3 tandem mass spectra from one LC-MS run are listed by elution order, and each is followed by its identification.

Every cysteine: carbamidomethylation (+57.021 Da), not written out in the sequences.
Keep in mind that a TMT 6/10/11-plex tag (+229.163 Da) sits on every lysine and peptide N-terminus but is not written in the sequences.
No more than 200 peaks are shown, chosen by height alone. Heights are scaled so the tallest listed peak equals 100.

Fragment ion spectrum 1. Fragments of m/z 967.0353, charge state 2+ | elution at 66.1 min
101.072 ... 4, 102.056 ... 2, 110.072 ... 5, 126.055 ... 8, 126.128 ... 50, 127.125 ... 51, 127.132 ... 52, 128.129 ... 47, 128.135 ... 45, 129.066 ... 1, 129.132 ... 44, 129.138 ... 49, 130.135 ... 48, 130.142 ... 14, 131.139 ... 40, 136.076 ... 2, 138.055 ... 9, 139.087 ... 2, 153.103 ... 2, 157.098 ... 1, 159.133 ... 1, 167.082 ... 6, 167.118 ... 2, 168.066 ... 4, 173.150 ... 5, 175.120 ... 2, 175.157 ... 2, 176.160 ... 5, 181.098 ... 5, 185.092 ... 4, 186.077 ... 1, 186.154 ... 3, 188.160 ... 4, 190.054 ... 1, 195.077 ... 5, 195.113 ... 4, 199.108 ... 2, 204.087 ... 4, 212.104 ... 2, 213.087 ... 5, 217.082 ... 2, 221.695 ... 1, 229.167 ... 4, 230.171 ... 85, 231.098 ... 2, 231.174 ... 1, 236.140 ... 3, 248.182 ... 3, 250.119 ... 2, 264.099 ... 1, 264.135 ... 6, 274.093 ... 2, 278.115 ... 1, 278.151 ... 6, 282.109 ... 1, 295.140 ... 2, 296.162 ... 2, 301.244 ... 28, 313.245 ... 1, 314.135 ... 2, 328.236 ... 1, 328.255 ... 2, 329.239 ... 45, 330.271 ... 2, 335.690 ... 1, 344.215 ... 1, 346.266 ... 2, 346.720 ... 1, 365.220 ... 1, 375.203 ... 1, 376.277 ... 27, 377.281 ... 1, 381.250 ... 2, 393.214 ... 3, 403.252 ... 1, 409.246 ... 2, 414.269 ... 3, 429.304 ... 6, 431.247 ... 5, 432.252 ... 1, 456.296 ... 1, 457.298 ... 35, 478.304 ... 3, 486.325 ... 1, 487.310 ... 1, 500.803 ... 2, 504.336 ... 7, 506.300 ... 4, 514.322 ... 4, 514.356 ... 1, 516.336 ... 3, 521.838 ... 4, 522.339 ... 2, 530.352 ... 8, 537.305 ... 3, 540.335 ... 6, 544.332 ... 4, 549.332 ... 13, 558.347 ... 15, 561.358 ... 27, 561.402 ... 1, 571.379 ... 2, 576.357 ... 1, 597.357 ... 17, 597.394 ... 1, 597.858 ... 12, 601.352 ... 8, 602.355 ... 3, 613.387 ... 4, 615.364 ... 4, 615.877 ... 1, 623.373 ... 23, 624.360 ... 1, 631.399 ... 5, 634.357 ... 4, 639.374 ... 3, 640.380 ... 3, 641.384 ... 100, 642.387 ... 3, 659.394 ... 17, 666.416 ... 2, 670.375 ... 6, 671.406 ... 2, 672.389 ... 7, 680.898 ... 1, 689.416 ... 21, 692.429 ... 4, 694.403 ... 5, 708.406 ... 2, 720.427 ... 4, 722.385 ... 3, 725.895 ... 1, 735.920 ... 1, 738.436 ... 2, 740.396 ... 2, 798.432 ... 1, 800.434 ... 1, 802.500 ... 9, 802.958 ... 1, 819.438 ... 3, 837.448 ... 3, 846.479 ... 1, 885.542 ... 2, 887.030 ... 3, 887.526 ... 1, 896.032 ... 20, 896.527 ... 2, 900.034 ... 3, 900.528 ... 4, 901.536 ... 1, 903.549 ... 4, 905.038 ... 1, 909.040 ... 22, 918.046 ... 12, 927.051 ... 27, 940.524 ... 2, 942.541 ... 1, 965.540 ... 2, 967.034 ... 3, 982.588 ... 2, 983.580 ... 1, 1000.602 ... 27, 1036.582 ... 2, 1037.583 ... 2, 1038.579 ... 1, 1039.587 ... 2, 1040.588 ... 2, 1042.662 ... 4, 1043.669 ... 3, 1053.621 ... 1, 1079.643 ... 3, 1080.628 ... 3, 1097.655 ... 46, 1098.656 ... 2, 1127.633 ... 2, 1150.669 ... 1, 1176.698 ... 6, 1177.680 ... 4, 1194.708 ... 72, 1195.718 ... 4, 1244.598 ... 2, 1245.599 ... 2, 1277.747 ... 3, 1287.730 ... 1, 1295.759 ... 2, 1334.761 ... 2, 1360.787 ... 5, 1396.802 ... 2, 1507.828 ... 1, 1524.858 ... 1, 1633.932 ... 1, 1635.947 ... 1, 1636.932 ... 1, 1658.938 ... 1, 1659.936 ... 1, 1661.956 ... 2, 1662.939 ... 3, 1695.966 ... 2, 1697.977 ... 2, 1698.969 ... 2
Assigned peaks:
y1	376.28
y2	504.34
y3	561.36
y4	689.42
y5	802.50
y6	903.55
y7	1000.60
y7++	500.80
y8	1097.66
y8++	549.33
y9	1194.71
b1	329.24
b2	457.30
b3	558.35
y2-H2O	486.33
y2-NH3	487.31
y3-NH3	544.33
y4-H2O	671.41
y4-NH3	672.39
y6-H2O	885.54
y7-H2O	982.59
y8-H2O	1079.64
y8-NH3	1080.63
y9-H2O	1176.70
y9-NH3	1177.68
y10-H3PO4	1277.75
y10-H3PO4++	639.37
b3-H2O	540.34
b4-H3PO4	641.38
b5-H3PO4	738.44
a1	301.24
a2	429.30
a3	530.35
precursor-H3PO4++	918.05
precursor++	967.03
int PP-CO	167.12
int PT-H2O	181.10
int PP	195.11
int PT	199.11
int PPT-H2O	278.15
int PPT	296.16
int PPPT	393.21
int PPTI	409.25
int PPPTI	506.30
int PPTIQ	537.31
int PPPTIQ	634.36
imm(Q)	101.07
tag ion	230.17
tag reporter	126.13
tag reporter	127.13
tag reporter	127.13
tag reporter	128.13
tag reporter	128.14
tag reporter	129.13
tag reporter	129.14
tag reporter	130.14
tag reporter	130.14
tag reporter	131.14
tag ion isotope	231.17
y1 isotope	377.28
b4-H3PO4 isotope	642.39
y8 isotope	1098.66
y9 isotope	1195.72
Sequence: VQTT[+79.9663]PPPTIQGQK - 99%
Mods: phosphorylation on T4
Calculated mass: 1932.0487 Da
Backbone bonds with an ion: 12 of 12
Taxon: Mus musculus
Precursor neutral mass: 1932.056 Da

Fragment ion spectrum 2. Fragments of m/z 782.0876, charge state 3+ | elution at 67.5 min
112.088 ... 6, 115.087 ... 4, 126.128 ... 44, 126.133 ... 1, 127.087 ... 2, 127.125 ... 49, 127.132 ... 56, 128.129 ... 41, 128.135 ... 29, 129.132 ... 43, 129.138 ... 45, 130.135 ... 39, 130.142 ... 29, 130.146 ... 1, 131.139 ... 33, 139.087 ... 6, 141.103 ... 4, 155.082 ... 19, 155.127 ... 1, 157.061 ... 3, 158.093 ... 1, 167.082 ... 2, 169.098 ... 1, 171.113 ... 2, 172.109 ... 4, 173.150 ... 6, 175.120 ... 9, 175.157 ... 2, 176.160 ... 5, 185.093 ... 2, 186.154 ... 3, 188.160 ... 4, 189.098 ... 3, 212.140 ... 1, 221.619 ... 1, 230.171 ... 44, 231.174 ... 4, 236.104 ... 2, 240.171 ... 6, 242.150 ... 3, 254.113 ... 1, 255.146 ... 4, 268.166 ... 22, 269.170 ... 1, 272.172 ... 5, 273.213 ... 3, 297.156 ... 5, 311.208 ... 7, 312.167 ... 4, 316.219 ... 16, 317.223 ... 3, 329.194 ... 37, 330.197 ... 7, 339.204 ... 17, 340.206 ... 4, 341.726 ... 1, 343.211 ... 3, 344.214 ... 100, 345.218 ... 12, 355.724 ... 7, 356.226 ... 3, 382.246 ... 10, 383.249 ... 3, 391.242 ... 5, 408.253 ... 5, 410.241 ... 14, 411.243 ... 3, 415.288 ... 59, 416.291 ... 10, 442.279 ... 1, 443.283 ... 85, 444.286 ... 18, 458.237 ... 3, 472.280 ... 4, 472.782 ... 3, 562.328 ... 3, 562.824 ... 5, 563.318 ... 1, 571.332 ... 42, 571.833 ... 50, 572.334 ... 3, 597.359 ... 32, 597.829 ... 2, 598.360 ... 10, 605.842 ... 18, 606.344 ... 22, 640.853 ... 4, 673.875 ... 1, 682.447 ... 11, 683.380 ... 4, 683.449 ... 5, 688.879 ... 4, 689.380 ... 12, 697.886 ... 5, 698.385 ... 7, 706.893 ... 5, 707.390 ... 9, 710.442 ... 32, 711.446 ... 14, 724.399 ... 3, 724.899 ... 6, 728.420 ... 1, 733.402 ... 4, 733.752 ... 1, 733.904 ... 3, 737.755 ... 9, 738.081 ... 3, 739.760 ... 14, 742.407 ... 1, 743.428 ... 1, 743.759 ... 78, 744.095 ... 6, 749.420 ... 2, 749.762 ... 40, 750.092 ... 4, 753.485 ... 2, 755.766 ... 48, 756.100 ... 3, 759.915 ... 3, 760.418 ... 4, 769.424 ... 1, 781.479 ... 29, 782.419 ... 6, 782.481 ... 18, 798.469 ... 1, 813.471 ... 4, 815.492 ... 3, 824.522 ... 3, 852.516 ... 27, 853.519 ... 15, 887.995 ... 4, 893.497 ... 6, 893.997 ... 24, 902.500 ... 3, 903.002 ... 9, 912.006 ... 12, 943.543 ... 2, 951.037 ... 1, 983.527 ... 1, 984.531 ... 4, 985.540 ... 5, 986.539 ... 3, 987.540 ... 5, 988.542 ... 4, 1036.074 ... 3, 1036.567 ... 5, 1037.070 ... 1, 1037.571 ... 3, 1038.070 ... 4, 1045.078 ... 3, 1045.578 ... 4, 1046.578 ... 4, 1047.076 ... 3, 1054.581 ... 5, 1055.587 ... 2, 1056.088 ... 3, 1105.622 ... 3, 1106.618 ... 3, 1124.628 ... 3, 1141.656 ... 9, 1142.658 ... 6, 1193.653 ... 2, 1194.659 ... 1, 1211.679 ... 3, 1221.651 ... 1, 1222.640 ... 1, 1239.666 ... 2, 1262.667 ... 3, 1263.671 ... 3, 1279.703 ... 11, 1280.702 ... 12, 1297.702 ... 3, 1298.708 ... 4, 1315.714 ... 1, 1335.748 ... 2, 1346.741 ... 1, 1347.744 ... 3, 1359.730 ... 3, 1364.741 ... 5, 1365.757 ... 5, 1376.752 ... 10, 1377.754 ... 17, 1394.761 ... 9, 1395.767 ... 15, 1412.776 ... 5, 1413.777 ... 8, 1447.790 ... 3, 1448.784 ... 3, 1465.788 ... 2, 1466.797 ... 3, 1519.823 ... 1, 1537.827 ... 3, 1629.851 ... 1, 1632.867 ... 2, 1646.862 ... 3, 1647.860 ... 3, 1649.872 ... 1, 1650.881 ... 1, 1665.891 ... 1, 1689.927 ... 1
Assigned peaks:
y1	175.12
y2	272.17
y3	329.19
y4	458.24
y5	815.49
y5++	408.25
y6++	472.28
y8	1141.66
y8++	571.33
b1	344.21
b2	443.28
b4	597.36
b5	710.44
b7	852.52
y1-NH3	158.09
y2-NH3	255.15
y3-NH3	312.17
y5-NH3	798.47
y8-NH3	1124.63
y8-H2O++	562.33
y9-H3PO4++	605.84
y10-H3PO4	1297.70
y11-H3PO4	1394.76
y11-H3PO4++	697.89
y12-H3PO4	1465.79
y12-H3PO4++	733.40
y16-H3PO4++	902.50
b10-H3PO4	1105.62
a1	316.22
a2	415.29
a5	682.45
a7	824.52
int PG-CO	127.09
int AP-CO	141.10
int PG	155.08
int PS-H2O	167.08
int AP	169.10
int GL	171.11
int PS	185.09
int GLA	242.15
int PGL	268.17
int PGLA	339.20
int PGLAA	410.24
int PTQKE	813.47
imm(R-NH3)	112.09
tag ion	230.17
tag reporter	126.13
tag reporter	126.13
tag reporter	127.13
tag reporter	127.13
tag reporter	128.13
tag reporter	128.14
tag reporter	129.13
tag reporter	129.14
tag reporter	130.14
tag reporter	130.14
tag reporter	130.15
tag reporter	131.14
tag ion isotope	231.17
int PGL isotope	269.17
a1 isotope	317.22
y3 isotope	330.20
int PGLA isotope	340.21
b1 isotope	345.22
int PGLAA isotope	411.24
a2 isotope	416.29
b2 isotope	444.29
y6++ isotope	472.78
y8++ isotope	571.83
y8++ 2nd isotope	572.33
b4 isotope	598.36
y9-H3PO4++ isotope	606.34
a5 isotope	683.45
y11-H3PO4++ isotope	698.39
b5 isotope	711.45
y12-H3PO4++ isotope	733.90
b7 isotope	853.52
b10-H3PO4 isotope	1106.62
y8 isotope	1142.66
y10-H3PO4 isotope	1298.71
y11-H3PO4 isotope	1395.77
Sequence: NVPGLAAPSS[+79.9663]PTQKEGPR - 98%
Mods: phosphorylation on S10
Calculated mass: 2343.2354 Da
Backbone bonds with an ion: 12 of 17
Taxon: Mus musculus
Precursor neutral mass: 2343.241 Da

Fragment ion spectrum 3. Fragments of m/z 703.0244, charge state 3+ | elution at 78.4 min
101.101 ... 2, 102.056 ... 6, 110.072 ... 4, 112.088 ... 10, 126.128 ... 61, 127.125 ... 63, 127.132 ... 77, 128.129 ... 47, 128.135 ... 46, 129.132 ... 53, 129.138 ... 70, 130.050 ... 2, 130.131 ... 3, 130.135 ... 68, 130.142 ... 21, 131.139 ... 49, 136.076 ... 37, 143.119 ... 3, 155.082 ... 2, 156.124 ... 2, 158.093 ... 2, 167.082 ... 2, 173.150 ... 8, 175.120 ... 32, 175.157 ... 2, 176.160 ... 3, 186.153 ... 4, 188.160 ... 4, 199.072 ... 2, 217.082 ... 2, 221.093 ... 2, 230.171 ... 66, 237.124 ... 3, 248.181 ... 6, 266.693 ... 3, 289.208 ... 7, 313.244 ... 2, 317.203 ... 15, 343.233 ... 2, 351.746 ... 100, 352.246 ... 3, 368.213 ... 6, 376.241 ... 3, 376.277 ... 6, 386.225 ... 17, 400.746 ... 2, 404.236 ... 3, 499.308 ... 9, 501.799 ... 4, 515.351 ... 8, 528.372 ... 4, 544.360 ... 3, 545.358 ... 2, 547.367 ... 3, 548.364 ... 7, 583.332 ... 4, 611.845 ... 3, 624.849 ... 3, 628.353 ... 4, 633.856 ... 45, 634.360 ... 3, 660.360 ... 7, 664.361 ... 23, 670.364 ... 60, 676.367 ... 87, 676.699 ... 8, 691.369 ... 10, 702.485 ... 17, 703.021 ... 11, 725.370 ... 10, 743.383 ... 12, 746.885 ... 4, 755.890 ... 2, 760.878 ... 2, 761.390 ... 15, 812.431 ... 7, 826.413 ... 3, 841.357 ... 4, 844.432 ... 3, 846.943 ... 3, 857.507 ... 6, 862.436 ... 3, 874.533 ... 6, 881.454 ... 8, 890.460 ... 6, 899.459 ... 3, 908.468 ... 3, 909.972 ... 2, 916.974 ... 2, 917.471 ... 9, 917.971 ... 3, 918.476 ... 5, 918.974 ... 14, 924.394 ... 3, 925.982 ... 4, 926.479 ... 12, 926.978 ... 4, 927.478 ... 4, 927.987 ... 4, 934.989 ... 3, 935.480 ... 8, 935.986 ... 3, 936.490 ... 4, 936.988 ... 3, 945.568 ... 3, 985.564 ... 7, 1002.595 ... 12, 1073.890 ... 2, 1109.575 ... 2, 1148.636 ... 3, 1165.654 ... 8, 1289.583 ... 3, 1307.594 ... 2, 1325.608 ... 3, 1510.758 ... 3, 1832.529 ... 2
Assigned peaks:
y1	175.12
y2++	266.69
y4++	351.75
y6	874.53
y7	945.57
y8	1002.60
y8++	501.80
y9	1165.65
y9++	583.33
y10++	633.86
y11++	691.37
y12++	755.89
y13++	812.43
b1	317.20
b5	841.36
y1-NH3	158.09
y2-NH3	515.35
y4-NH3++	343.23
y5-NH3++	400.75
y6-NH3	857.51
y8-NH3	985.56
y9-NH3	1148.64
y10-H2O++	624.85
y12-H2O++	746.89
y14-H3PO4++	846.94
b2-H3PO4	386.23
b3-H3PO4	499.31
b4-H3PO4	628.35
b5-H3PO4	743.38
b6-H3PO4	844.43
b6-H2O	924.39
b11-H3PO4	1307.59
a1	289.21
precursor-H3PO4+++	670.36
precursor+++	703.02
int DT-H2O	199.07
int DT	217.08
int YG	221.09
int GLK	528.37
imm(E)	102.06
imm(R-NH3)	112.09
imm(Y)	136.08
tag ion	230.17
tag reporter	126.13
tag reporter	127.13
tag reporter	127.13
tag reporter	128.13
tag reporter	128.14
tag reporter	129.13
tag reporter	129.14
tag reporter	130.13
tag reporter	130.14
tag reporter	130.14
tag reporter	131.14
y4++ isotope	352.25
y10++ isotope	634.36
Sequence: SS[+79.9663]LEDTYGAGDGLKR - 99%
Mods: phosphorylation on S2
Calculated mass: 2106.0400 Da
Backbone bonds with an ion: 12 of 14
Taxon: Mus musculus
Precursor neutral mass: 2106.051 Da

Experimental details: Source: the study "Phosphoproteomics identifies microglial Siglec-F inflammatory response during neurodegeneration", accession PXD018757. The sample was obtained from Mus musculus. Experimental condition: method: TMT labelled, phosphopeptide enrichment, LC-MS/MS. The digestion used trypsin. How were the ions fragmented? By HCD.